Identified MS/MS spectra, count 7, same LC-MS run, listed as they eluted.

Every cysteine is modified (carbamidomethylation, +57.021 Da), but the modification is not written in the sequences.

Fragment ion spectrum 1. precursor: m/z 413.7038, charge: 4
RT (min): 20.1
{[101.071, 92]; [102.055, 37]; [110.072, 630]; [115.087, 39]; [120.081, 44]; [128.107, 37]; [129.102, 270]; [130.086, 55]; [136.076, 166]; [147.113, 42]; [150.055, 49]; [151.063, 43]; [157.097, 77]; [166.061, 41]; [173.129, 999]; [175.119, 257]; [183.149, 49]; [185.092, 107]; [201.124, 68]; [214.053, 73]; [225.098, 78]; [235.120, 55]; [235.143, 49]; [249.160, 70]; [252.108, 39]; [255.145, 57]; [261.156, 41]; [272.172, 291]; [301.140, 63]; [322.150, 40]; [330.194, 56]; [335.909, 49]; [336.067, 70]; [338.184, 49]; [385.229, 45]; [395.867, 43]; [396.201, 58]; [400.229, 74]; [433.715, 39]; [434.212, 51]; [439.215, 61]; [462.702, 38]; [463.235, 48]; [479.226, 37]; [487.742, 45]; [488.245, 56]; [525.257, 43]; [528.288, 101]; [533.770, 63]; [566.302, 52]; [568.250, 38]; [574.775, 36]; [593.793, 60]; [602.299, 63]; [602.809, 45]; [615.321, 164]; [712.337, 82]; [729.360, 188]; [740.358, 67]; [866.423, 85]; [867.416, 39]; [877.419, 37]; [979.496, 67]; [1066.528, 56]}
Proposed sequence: SLTM[+15.9949]HSIHNSQQPR - 0.99
Calculated monoisotopic mass: 1650.7896 Da
Precursor error: -2.1 ppm
Share of listed intensity explained: 61%
Explained peaks: 101.071 -> imm. Q, 110.072 -> imm. H, 173.129 -> a2, 175.119 -> y1, 201.124 -> b2, 225.098 -> internal-HS, 252.108 -> internal-HN, 255.145 -> y2-NH3, 272.172 -> y2, 338.184 -> internal-HSI, 400.229 -> y3, 433.715 -> y7++, 525.257 -> y9-NH3++, 528.288 -> y4, 533.770 -> y9++, 568.250 -> b5-H2O, 593.793 -> y10-NH3++, 602.299 -> y10++, 615.321 -> y5, 712.337 -> y6-NH3, 729.360 -> y6, 866.423 -> y7, 979.496 -> y8, 1066.528 -> y9

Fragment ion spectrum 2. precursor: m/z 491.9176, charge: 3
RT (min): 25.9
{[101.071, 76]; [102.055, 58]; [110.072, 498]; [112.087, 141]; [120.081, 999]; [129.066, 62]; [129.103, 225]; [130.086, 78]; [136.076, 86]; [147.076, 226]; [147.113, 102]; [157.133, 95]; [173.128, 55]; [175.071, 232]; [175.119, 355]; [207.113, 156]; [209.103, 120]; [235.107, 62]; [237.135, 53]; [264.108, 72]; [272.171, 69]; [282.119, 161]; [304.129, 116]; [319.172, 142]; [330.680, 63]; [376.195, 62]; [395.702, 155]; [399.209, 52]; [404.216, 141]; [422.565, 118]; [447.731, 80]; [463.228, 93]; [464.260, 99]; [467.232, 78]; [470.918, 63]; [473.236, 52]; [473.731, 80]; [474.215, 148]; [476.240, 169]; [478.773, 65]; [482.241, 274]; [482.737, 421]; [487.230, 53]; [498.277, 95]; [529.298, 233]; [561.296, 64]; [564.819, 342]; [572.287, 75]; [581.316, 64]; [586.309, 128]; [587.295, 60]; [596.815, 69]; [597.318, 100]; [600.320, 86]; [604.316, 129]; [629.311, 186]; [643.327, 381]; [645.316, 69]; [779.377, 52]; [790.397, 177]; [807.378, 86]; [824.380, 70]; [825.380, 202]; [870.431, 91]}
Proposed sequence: SGHATAM[+15.9949]GAFVRPR - 0.90
Calculated monoisotopic mass: 1472.7307 Da
Precursor error: +0.2 ppm
Share of listed intensity explained: 33%
Explained peaks: 110.072 -> imm. H, 112.087 -> imm. R-NH3, 120.081 -> imm. F, 175.119 -> y1, 264.108 -> b3-H2O, 272.171 -> y2, 282.119 -> b3, 529.298 -> y10-CH4SO++, 561.296 -> y10++, 564.819 -> y11-CH4SO++, 596.815 -> y11++, 597.318 -> y11++ 13C

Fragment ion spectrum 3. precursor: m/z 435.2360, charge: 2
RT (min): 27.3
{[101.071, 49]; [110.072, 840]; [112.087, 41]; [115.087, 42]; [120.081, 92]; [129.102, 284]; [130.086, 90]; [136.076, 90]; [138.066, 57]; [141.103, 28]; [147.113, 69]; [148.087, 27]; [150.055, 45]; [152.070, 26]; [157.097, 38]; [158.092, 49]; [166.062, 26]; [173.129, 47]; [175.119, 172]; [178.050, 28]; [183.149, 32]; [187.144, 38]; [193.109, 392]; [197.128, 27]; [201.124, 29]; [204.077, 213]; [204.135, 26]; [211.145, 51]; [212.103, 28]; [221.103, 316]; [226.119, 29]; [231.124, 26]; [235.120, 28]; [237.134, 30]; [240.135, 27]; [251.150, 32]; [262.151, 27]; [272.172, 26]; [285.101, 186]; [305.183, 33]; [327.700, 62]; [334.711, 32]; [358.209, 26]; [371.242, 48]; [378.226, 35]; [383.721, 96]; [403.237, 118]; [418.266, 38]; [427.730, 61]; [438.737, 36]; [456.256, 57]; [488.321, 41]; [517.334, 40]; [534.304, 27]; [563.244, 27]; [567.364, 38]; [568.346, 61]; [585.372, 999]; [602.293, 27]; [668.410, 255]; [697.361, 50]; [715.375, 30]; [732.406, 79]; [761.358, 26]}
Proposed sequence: HM[+15.9949]PLLSR - 0.99
Calculated monoisotopic mass: 868.4589 Da
Precursor error: -1.7 ppm
Share of listed intensity explained: 57%
Explained peaks: 110.072 -> imm. H, 112.087 -> imm. R-NH3, 158.092 -> y1-NH3, 173.129 -> internal-LS-CO, 175.119 -> y1, 183.149 -> internal-PL-CO, 201.124 -> internal-LS, 211.145 -> internal-PL, 221.103 -> b2-CH4SO, 262.151 -> y2, 285.101 -> b2, 358.209 -> y3-NH3, 403.237 -> parent-CH4SO++, 488.321 -> y4, 567.364 -> y5-H2O, 568.346 -> y5-NH3, 585.372 -> y5, 668.410 -> y6-CH4SO, 715.375 -> y6-NH3, 732.406 -> y6

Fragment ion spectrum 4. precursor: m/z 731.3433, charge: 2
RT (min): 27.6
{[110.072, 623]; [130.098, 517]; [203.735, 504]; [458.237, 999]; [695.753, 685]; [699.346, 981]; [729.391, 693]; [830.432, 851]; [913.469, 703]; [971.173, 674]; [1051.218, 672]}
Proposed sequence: M[+15.9949]ISHM[+15.9949]TSLAPGER - 0.90
Calculated monoisotopic mass: 1460.6752 Da
Precursor error: -2.1 ppm
Share of listed intensity explained: 61%
Explained peaks: 110.072 -> imm. H, 458.237 -> y4, 699.346 -> parent-CH4SO++, 729.391 -> y7, 830.432 -> y8, 913.469 -> y9-CH4SO

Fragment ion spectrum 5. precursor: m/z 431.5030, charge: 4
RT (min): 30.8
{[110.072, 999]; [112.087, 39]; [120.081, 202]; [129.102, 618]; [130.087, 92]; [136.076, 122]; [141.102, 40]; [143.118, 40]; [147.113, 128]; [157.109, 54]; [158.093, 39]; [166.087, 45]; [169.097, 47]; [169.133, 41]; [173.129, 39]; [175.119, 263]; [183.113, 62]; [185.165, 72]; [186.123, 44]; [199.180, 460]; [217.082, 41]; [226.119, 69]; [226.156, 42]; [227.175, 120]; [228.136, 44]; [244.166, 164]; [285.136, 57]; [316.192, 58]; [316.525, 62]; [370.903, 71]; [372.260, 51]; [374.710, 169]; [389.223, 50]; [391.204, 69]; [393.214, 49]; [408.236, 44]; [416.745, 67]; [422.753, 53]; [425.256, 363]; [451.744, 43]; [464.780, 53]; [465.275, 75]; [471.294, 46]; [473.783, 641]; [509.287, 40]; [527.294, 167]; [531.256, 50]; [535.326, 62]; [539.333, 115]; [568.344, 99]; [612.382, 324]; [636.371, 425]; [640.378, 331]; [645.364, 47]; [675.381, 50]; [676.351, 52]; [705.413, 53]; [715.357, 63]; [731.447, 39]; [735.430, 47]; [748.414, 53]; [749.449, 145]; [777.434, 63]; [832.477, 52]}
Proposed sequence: RPVSSIHPPGRPPAVR - 0.90
Calculated monoisotopic mass: 1721.9802 Da
Precursor error: +1.6 ppm
Share of listed intensity explained: 48%
Explained peaks: 110.072 -> imm. H, 112.087 -> imm. R-NH3, 141.102 -> internal-PA-CO, 157.109 -> y1-H2O, 158.093 -> y1-NH3, 169.097 -> internal-PA, 175.119 -> y1, 316.192 -> y9+++, 316.525 -> y9+++ 13C, 389.223 -> b7++, 408.236 -> internal-PPGR, 416.745 -> y8-NH3++, 425.256 -> y8++, 465.275 -> y9-NH3++, 473.783 -> y9++, 509.287 -> b5-H2O, 527.294 -> b5, 539.333 -> y5, 612.382 -> a6, 640.378 -> b6, 735.430 -> y14++, 777.434 -> b7, 832.477 -> y8-NH3

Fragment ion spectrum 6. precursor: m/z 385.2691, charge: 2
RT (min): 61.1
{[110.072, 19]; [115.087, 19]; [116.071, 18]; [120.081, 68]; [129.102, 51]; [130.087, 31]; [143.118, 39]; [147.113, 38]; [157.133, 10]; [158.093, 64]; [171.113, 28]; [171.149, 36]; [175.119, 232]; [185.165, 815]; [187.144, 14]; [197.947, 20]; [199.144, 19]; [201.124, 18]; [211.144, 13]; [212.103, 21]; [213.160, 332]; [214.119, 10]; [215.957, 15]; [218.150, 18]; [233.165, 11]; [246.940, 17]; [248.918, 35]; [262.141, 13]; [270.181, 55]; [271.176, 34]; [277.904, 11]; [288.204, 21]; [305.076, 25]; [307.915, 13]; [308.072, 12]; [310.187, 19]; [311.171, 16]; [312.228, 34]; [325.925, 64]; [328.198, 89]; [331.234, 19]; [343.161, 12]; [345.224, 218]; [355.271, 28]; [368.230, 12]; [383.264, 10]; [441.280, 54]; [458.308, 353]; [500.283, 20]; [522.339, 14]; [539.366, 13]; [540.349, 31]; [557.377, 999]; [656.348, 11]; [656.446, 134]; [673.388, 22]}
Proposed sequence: LVVLGIR - 0.90
Calculated monoisotopic mass: 768.5222 Da
Precursor error: +1.9 ppm
Share of listed intensity explained: 82%
Explained peaks: 143.118 -> internal-LG-CO, 158.093 -> y1-NH3, 171.113 -> internal-LG, 171.149 -> internal-VV-CO, 175.119 -> y1, 185.165 -> a2, 199.144 -> internal-VV, 213.160 -> b2, 270.181 -> internal-VLG, 271.176 -> y2-NH3, 288.204 -> y2, 312.228 -> b3, 328.198 -> y3-NH3, 345.224 -> y3, 383.264 -> internal-VLGI, 441.280 -> y4-NH3, 458.308 -> y4, 540.349 -> y5-NH3, 557.377 -> y5, 656.446 -> y6

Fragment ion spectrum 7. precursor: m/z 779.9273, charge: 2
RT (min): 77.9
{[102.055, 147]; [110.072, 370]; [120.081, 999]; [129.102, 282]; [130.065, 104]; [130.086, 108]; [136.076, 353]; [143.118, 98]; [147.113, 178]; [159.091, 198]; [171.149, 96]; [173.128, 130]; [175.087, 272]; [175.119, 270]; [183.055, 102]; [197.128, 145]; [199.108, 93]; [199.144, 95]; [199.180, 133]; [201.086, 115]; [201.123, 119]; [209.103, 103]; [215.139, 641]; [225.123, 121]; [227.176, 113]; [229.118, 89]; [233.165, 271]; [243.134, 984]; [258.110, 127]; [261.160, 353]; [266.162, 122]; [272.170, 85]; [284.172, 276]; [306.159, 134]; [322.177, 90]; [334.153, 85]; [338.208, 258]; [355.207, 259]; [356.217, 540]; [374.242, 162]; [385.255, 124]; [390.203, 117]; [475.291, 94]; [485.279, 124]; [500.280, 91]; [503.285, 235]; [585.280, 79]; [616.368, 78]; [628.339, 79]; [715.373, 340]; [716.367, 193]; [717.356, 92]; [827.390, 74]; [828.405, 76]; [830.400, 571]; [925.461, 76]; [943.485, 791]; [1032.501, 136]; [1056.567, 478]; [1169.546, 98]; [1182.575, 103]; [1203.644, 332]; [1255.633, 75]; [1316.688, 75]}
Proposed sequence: ELLFLLDSSSVAHK - 0.99
Calculated monoisotopic mass: 1557.8403 Da
Precursor error: -0.1 ppm
Share of listed intensity explained: 71%
Explained peaks: 102.055 -> a1, 110.072 -> imm. H, 120.081 -> imm. F, 129.102 -> y1-H2O, 130.086 -> y1-NH3, 147.113 -> y1, 199.180 -> internal-LL-CO, 201.123 -> internal-LD-CO, 209.103 -> internal-AH, 215.139 -> a2, 225.123 -> b2-H2O, 227.176 -> internal-LL, 229.118 -> internal-LD, 233.165 -> internal-LF-CO, 243.134 -> b2, 261.160 -> internal-LF, 266.162 -> y2-H2O, 284.172 -> y2, 338.208 -> b3-H2O, 355.207 -> y3, 356.217 -> b3, 374.242 -> internal-LLF, 475.291 -> a4, 485.279 -> b4-H2O, 503.285 -> b4, 616.368 -> b5, 628.339 -> y6, 715.373 -> y7, 830.400 -> y8, 943.485 -> y9, 1056.567 -> y10, 1203.644 -> y11

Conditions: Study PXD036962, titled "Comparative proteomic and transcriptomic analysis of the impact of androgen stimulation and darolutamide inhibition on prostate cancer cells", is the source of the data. In terms of species, the sample is from Homo sapiens. Digestion protease: trypsin. Recorded with HCD fragmentation (instrument: Q Exactive Plus).